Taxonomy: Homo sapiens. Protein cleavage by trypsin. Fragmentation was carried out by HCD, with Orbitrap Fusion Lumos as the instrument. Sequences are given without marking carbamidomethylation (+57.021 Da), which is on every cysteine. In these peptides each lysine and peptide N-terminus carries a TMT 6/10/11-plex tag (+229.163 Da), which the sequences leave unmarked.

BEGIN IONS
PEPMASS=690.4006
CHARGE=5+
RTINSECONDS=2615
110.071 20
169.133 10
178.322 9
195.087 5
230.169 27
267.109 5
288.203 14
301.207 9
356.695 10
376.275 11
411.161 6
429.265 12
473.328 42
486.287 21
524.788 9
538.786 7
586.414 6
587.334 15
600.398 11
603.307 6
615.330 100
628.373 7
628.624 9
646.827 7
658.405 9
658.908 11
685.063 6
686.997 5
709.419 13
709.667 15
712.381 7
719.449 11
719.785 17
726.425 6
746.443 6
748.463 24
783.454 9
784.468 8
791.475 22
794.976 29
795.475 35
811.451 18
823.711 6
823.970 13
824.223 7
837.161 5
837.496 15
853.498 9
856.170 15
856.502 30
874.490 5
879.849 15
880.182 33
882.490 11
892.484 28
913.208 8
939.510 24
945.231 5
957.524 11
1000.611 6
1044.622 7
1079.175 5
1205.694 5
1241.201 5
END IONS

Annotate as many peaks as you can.
y1 (376.275), y2 (473.328), y3 (586.414), y6²⁺ (600.398), y8²⁺ (746.443), y9²⁺ (794.976), y12³⁺ (719.449), y13³⁺ (748.463), y14³⁺ (791.475), y15³⁺ (837.161), y16³⁺ (856.170), y17³⁺ (879.849), y19³⁺ (945.231), b1 (301.207), b2 (429.265), b3 (486.287), b4 (615.330), b5 (712.381), b6 (811.451), b7 (882.490), b8 (939.510), b9²⁺ (538.786), b10²⁺ (603.307), b11²⁺ (646.827), a4 (587.334), a6 (783.454), prec-NH3⁵⁺ (686.997), GH internal (195.087), HE internal (267.109), GHES internal (411.161), imm. H (110.071), whole tag (230.169), y12³⁺ iso1 (719.785), y9²⁺ iso1 (795.475), y15³⁺ iso1 (837.496), y16³⁺ iso1 (856.502), y17³⁺ iso1 (880.182)

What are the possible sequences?
- AQGEPVAGHESPKIPYEKQQLPK [confident]

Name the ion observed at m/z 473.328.
You are looking at y2 at m/z 473.328, which corresponds to the last 2 residues (PK), charge 1+.